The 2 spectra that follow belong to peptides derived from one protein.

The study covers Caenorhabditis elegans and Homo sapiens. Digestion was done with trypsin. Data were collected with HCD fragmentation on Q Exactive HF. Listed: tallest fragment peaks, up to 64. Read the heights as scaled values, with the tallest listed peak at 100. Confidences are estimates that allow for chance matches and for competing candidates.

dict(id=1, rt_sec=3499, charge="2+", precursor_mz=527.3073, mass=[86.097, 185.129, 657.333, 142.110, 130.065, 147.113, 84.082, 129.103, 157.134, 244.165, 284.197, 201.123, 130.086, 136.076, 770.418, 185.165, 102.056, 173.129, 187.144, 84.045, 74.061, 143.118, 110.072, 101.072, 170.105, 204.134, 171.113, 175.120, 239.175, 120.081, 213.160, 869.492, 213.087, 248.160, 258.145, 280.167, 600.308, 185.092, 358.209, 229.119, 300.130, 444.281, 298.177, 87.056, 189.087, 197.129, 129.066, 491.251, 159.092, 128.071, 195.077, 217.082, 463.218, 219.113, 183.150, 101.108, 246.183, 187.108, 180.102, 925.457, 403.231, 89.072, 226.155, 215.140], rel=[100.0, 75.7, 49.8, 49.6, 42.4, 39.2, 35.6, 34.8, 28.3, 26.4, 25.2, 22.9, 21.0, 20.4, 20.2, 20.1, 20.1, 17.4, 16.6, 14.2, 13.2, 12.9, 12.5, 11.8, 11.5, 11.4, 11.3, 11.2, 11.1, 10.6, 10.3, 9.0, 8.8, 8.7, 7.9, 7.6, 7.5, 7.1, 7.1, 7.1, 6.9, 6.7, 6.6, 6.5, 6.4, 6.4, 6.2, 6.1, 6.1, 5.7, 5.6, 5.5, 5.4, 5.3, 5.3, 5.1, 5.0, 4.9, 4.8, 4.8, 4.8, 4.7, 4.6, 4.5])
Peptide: LAVLGGNANPK 0.99
Peak assignments: {"imm. L/I": 86.097, "b2": 185.129, "y7": 657.333, "y1": 147.113, "imm. K-17": 84.082, "y1-18": 129.103, "a2": 157.134, "y2": 244.165, "b3": 284.197, "y1-17": 130.086, "y8": 770.418, "internal-VL-28": 185.165, "internal-AV-28": 143.118, "internal-AV": 171.113, "internal-VL": 213.160, "y9": 869.492, "y6": 600.308, "y3": 358.209, "internal-NAN": 300.130, "imm. N": 87.056, "imm. K": 101.108, "y2-18": 226.155}

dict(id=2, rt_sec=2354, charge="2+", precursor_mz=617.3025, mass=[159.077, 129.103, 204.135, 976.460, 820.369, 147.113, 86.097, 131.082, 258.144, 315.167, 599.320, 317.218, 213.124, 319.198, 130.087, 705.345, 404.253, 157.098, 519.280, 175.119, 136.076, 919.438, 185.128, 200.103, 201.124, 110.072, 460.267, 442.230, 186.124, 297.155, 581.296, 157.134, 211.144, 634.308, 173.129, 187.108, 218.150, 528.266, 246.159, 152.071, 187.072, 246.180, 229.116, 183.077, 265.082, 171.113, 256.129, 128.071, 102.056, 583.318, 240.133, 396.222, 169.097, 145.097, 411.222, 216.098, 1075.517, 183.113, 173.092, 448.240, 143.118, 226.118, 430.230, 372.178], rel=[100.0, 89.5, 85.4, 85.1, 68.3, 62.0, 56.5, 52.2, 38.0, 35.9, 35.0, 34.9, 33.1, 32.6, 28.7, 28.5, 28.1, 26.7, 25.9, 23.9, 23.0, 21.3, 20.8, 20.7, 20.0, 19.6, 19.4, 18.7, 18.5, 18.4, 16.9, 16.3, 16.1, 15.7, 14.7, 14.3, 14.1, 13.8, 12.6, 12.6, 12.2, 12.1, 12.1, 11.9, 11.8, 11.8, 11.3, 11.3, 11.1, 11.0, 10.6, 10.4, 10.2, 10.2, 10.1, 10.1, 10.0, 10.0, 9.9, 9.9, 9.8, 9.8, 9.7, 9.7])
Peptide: SAVGVDADAETAK 0.99
Peak assignments: {"b2": 159.077, "y1-18": 129.103, "y10": 976.460, "y8": 820.369, "y1": 147.113, "a2": 131.082, "b3": 258.144, "b4": 315.167, "y3": 319.198, "y1-17": 130.087, "y7": 705.345, "internal-VG": 157.098, "y5": 519.280, "y9": 919.438, "y2-17": 201.124, "b4-18": 297.155, "y6": 634.308, "y2": 218.150, "internal-DA": 187.072, "internal-AV": 171.113, "imm. E": 102.056, "b3-18": 240.133, "b5-18": 396.222, "internal-TA-28": 145.097, "y11": 1075.517, "internal-TA": 173.092, "y4": 448.240, "internal-AV-28": 143.118, "y4-18": 430.230}

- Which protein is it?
  Large ribosomal subunit protein P2 (rplp-2.2, Q9U1X9, Caenorhabditis elegans).

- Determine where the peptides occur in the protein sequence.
  LAVLGGNANPK (9-19), SAVGVDADAETAK (28-40).

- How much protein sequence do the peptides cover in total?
  The covered part amounts to 24 of 110 residues (22%).